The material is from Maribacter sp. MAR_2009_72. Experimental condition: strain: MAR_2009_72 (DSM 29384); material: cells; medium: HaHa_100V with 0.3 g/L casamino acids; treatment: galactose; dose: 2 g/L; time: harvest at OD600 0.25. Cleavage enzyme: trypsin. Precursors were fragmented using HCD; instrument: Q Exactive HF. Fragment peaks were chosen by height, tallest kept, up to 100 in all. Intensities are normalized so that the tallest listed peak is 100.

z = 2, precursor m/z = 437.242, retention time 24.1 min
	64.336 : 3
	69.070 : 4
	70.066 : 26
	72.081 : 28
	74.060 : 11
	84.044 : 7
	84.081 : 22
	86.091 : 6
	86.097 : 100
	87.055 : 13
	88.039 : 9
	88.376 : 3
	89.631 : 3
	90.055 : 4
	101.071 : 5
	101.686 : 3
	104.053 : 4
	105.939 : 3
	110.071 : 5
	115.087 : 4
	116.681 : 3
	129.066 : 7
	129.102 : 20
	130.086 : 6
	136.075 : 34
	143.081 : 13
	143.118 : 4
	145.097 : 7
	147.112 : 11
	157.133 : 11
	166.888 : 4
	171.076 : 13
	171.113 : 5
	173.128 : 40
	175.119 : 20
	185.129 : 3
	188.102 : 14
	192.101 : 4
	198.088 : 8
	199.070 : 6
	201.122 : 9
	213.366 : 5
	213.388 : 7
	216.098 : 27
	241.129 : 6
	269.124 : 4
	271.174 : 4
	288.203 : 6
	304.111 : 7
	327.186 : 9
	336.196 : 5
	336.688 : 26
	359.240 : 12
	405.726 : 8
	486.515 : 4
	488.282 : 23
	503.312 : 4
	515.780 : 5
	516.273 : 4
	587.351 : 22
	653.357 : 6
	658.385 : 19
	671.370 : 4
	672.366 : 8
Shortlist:
* NTAVEALR, 99%
PTMs: none
Calculated mass: 872.4716 Da
Intensity explained: 47%
Observed mass: 872.469 Da
Residues the ladder does not order: N1-T2
Ions assigned:
imm(L/I)	86.097
imm(V)	72.081
b2	216.098
y4	488.282
y5	587.351
y1	175.119
y6	658.385
a2	188.102
a1	87.055
y3	359.240
imm(T)	74.060
internal AL-CO	157.133
b2-H2O	198.088
imm(E-H2O)	84.044
b2-NH3	199.070
y2	288.203
internal AV	171.113
internal AV-CO	143.118
y2-NH3	271.174
b3-H2O	269.124
internal AL	185.129